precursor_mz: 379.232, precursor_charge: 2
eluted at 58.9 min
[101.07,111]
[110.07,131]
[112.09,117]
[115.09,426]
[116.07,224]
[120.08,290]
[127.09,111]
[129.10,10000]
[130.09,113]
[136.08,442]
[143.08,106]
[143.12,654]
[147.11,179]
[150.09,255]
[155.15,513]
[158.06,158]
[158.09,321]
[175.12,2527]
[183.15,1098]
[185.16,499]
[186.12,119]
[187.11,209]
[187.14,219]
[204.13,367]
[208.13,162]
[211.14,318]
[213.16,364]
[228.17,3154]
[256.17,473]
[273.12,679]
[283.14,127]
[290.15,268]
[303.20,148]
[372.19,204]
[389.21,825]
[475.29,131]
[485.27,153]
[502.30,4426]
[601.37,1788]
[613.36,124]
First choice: VGVLQNK (long shot, 35%) or VGVIQNK (long shot, 35%) or GVVQQVK (long shot, 20%)
Peak assignments, assuming the first: Imm-Q 101.07; a2+ 129.10; y1-NH3+ 130.09; y1+ 147.11; int VL-CO 185.16; int VL 213.16; a3+ 228.17; b3+ 256.17; y3-NH3+ 372.19; y3+ 389.21; y4-NH3+ 485.27; y4+ 502.30; y5+ 601.37

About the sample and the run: The sample was prepared from Homo sapiens. Experimental condition: material: skin stratum corneum (tape strip); clinical group: actinic keratosis lesion. The digest was prepared with trypsin. Precursors were fragmented using HCD; instrument: Q Exactive.